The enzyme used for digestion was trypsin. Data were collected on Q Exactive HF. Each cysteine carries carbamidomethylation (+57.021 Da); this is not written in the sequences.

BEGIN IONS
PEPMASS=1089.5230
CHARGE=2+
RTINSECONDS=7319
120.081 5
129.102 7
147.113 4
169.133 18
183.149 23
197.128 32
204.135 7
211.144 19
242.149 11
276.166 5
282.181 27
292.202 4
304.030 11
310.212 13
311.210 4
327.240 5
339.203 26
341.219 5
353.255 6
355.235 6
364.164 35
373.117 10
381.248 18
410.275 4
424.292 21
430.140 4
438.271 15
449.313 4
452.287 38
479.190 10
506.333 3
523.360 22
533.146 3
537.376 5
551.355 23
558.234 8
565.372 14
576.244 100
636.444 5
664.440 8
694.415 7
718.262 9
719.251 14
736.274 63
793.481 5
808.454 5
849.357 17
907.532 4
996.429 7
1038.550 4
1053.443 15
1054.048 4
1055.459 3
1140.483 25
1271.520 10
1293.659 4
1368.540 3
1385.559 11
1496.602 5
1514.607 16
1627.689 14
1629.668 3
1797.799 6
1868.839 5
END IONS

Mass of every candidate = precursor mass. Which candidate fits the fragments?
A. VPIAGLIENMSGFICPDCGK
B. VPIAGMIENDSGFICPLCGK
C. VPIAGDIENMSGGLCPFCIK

The answer is A. b and y ions matched in the spectrum: 24 for A, 9 for B and 7 for C.

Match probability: 99%
Peak annotations:
y1	147.113
y2	204.135
y3	364.164
y4	479.190
y5	576.244
y6	736.274
y7	849.357
y8	996.429
y9	1053.443
y10	1140.483
y11	1271.520
y12	1385.559
y13	1514.607
y14	1627.689
y16	1797.799
y17	1868.839
b2	197.128
b3	310.212
b4	381.248
b5	438.271
b6	551.355
b7	664.440
b8	793.481
b9	907.532
y1-H2O	129.102
y5-H2O	558.234
y6-H2O	718.262
y6-NH3	719.251
y12-NH3	1368.540
y13-H2O	1496.602
b3-H2O	292.202
a2	169.133
a4	353.255
a5	410.275
a6	523.360
a7	636.444
internal PI-CO	183.149
internal PI	211.144
internal IAG	242.149
internal PIA	282.181
internal PIAG	339.203
internal IAGL	355.235
internal CPD	373.117
internal PDCG	430.140
internal PIAGL	452.287
internal CPDC	533.146
internal PIAGLI	565.372
imm F	120.081